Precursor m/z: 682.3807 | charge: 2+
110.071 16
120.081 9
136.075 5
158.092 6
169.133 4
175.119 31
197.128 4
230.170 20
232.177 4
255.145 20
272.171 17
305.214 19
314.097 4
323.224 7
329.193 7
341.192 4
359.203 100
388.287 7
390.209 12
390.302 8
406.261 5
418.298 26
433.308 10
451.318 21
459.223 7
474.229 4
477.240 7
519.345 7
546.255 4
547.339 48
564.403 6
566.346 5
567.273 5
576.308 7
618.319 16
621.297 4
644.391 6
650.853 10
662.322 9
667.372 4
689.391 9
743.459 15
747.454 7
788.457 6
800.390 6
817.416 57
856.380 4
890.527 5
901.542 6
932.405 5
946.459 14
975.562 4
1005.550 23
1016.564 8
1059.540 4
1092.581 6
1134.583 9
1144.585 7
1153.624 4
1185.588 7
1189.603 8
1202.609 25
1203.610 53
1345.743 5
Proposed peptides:
* (+304.21)-LEPVFDSPR (prob. 0.99)
Modifications: a TMTpro tag on the N-terminus
Molecular formula: C56[13C]7H99N13[15N]2O18
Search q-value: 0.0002
From protein: SUN domain-containing protein 1 (Sun1, Q9D666)
Organism: Mus musculus
Neutral mass: 1362.747 Da
Stretches of unproven order: none
Explained peaks: {"y3": 359.20, "y7": 817.42, "b2": 547.34, "y1": 175.12, "b1": 418.30, "b6": 1005.55, "y2-NH3": 255.15, "tag ion": 305.21, "y2": 272.17, "b4": 743.46, "y8": 946.46, "immonium F": 120.08, "a1": 390.30, "a2": 519.35, "int. PVFD": 459.22, "b3": 644.39, "y7-NH3": 800.39, "b7": 1092.58, "y1-NH3": 158.09, "b5": 890.53, "int. PVFDS": 546.26, "y4": 474.23, "y5": 621.30, "int. PV": 197.13, "int. PV-CO": 169.13, "y3-H2O": 341.19}

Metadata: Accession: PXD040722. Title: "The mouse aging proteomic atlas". Organism(s): Mus musculus. The sample: strain: C57BL/6J; genotype: wild type; mixed in run: ages 6, 15, 24 and 30 months. Digestion protease: trypsin. Analysis was carried out on Orbitrap Fusion Lumos.